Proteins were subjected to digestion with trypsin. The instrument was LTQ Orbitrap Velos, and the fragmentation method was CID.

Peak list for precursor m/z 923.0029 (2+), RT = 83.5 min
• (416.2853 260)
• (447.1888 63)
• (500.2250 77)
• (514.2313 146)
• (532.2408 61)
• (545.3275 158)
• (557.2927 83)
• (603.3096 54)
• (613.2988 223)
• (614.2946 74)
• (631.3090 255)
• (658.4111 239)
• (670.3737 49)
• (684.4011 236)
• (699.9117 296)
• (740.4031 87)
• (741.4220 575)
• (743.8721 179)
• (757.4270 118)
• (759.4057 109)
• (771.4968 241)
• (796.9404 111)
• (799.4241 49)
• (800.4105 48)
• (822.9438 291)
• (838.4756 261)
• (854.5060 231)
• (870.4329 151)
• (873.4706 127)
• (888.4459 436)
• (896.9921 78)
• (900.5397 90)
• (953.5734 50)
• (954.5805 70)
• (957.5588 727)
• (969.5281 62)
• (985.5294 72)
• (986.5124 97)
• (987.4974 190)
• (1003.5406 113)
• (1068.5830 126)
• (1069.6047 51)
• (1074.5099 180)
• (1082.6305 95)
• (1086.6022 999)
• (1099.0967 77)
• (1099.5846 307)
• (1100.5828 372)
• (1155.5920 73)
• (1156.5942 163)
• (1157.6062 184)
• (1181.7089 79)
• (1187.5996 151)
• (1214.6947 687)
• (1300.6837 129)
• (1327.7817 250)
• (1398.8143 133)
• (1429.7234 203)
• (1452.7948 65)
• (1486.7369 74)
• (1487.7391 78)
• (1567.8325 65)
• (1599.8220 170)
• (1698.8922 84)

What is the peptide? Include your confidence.
VTMDALKEGEILEGIVK
Probability: 99%

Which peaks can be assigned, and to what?
y4+ 416.2853 | b4+ 447.1888 | y5+ 545.3275 | b6-H2O+ 613.2988 | b6+ 631.3090 | y6+ 658.4111 | y13++ 699.9117 | b14++ 743.8721 | y14++ 757.4270 | b7+ 759.4057 | y7+ 771.4968 | b15++ 800.4105 | y15++ 822.9438 | b8-H2O+ 870.4329 | y16++ 873.4706 | b8+ 888.4459 | y8+ 900.5397 | y9+ 957.5588 | y10-H2O+ 1068.5830 | b10+ 1074.5099 | y10+ 1086.6022 | b11+ 1187.5996 | y11+ 1214.6947 | b12+ 1300.6837 | y12+ 1327.7817 | y13+ 1398.8143 | b13+ 1429.7234 | b14+ 1486.7369 | b14+ iso1 1487.7391 | b15+ 1599.8220 | b16+ 1698.8922